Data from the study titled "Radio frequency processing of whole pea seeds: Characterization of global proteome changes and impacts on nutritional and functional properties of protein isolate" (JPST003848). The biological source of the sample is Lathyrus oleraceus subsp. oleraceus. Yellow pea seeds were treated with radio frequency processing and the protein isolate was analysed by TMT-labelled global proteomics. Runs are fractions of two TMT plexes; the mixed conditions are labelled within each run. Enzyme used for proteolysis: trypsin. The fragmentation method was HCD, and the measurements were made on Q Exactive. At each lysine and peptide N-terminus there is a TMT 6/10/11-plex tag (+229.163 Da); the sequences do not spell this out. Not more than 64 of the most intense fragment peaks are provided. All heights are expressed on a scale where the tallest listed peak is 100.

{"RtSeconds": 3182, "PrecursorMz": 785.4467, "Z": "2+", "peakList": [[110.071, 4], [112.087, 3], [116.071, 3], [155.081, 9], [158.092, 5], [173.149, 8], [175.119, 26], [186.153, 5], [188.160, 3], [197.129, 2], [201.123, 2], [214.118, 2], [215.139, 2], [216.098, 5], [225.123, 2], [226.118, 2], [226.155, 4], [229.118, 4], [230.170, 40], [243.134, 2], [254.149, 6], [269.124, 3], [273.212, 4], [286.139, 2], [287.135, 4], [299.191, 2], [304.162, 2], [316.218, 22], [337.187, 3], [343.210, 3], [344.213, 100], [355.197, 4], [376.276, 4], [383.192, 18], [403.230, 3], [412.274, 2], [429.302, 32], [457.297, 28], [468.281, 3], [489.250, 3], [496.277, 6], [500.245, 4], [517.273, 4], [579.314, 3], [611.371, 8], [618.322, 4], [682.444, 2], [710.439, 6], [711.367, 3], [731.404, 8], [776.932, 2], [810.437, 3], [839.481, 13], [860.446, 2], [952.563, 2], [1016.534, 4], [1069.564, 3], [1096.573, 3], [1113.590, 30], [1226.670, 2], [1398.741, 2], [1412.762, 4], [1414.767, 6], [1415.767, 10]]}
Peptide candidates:
* NIPGVEITNVER, 0.99
Mods: only the fixed ones
Theoretical neutral mass: 1568.8725 Da
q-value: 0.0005
Observed mass: 1568.879 Da
Residues the ladder does not order: none
Matched peaks: 112.087 Imm-R-NH3, 155.081 int. PG, 158.092 y1-NH3, 175.119 y1, 197.129 int. IT-H2O, 201.123 int. VE-CO, 214.118 int. NV, 215.139 int. IT, 216.098 int. TN, 225.123 int. EI-H2O, 229.118 int. VE, 230.170 tag ion, 243.134 int. EI, 254.149 int. PGV, 286.139 int. GVE, 287.135 y2-NH3, 304.162 y2, 316.218 a1, 344.213 b1, 383.192 int. PGVE, 403.230 y3, 429.302 a2, 457.297 b2, 496.277 int. PGVEI, 500.245 y4-NH3, 517.273 y4, 611.371 b4, 618.322 y5, 682.444 a5, 710.439 b5, 731.404 y6, 776.932 precursor-NH3^2, 839.481 b6, 860.446 y7, 952.563 b7, 1016.534 y9, 1113.590 y10, 1226.670 y11